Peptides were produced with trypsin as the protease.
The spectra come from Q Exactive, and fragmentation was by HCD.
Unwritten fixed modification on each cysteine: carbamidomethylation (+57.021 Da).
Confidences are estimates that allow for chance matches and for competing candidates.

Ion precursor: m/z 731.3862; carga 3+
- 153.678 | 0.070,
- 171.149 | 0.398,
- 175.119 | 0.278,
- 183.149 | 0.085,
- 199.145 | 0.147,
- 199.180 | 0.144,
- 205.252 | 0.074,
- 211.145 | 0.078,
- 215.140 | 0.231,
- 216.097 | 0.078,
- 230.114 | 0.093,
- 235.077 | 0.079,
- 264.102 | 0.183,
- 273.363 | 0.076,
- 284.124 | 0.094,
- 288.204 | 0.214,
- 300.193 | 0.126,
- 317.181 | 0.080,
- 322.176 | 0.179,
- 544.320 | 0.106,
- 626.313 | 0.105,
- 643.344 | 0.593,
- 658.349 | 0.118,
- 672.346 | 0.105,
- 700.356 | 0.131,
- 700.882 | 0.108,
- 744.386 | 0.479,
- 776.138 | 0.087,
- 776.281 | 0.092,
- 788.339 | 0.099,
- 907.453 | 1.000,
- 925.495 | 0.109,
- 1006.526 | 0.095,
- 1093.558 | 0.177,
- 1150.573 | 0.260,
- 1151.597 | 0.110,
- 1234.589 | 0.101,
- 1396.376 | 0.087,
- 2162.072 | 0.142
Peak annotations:
y(7)	907.453
y(5)	643.344
y(6)	744.386
a(2)	171.149
y(1)	175.119
y(10)	1150.573
int. TL	215.140
y(2)	288.204
y(5)^2	322.176
y(9)	1093.558
b(2)	199.145
b(3)	300.193
b(9)-H2O	925.495
y(5)-NH3	626.313
y(8)	1006.526
int. TQ	230.114
Sequence: VVTLTQATEVGSVYTPEEIR, probability 99%
Elemental formula: C96H158N24O34
Theoretical neutral mass: 2191.1372 Da
Share of listed intensity explained: 66%
Backbone bonds with an ion: 10 of 19
Observed mass: 2191.137 Da